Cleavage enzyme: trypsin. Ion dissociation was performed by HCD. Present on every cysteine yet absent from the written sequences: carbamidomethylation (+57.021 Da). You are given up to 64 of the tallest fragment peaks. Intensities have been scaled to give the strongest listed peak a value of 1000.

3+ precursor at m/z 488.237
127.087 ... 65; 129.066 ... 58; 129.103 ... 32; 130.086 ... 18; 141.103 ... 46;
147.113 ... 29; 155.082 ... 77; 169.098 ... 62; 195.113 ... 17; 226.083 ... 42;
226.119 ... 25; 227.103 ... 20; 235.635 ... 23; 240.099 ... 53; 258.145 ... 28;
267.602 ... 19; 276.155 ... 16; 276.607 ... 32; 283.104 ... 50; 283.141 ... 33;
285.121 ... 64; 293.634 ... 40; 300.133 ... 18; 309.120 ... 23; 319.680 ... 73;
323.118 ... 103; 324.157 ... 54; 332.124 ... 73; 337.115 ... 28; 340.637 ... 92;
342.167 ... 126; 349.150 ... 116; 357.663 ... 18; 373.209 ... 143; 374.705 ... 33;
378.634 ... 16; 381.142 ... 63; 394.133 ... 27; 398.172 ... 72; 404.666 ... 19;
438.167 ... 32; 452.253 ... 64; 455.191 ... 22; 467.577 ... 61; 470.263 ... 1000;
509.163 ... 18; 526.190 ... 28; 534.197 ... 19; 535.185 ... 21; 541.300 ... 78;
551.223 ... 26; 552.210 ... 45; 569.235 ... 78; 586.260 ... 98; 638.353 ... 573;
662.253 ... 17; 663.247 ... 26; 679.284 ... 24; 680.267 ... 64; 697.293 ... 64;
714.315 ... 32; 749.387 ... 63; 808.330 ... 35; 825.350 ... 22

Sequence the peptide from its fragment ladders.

The precursor at m/z 488.237, charge 3+, has a neutral mass of 1461.689 Da.

The y series goes from the C-terminus, and its starting value is water plus a proton (19.018):
y1 147.113: +128.095 = K
y2 276.155: +129.042 = E
y3 373.209: +97.054 = P
y4 470.263: +97.054 = P
y5 541.300: +71.037 = A
y6 638.353: +97.053 = P
Final y -> MH+: 824.34 = a gap of unknown composition

b series, read from the N-terminus, starting from a proton (1.007):
b2 155.082: +154.075 = a gap consistent with G + P
b3 283.141: +128.059 = Q
b4 398.172: +115.031 = D
b5 455.191: +57.019 = G
b6 569.235: +114.044 = N
b7 697.293: +128.058 = Q
b8 825.350: +128.057 = Q

That gives <154.075>QDGNQQPAPPEK; these steps do not settle the rest.

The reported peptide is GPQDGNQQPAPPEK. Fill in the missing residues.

154.075: GP, 154.074 by calculation
Peptide mass: 1461.685 Da (calculated).

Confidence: 0.99
Annotated peaks:
127.087	a2+
129.103	y1-H2O+
130.086	y1-NH3+
141.103	internal-PA-CO
147.113	y1+
155.082	b2+
169.098	internal-PA
195.113	internal-PP
226.119	internal-PQ
227.103	internal-PE
235.635	y4++
258.145	y2-H2O+
276.155	y2+
283.141	b3+
300.133	internal-GNQ
319.680	y6++
324.157	internal-PPE
373.209	y3+
374.705	y7-H2O++
381.142	b4-NH3+
398.172	b4+
438.167	b5-NH3+
452.253	y4-H2O+
455.191	b5+
470.263	y4+
541.300	y5+
551.223	b6-H2O+
552.210	b6-NH3+
569.235	b6+
638.353	y6+
679.284	b7-H2O+
680.267	b7-NH3+
697.293	b7+
749.387	y7-NH3+
808.330	b8-NH3+
825.350	b8+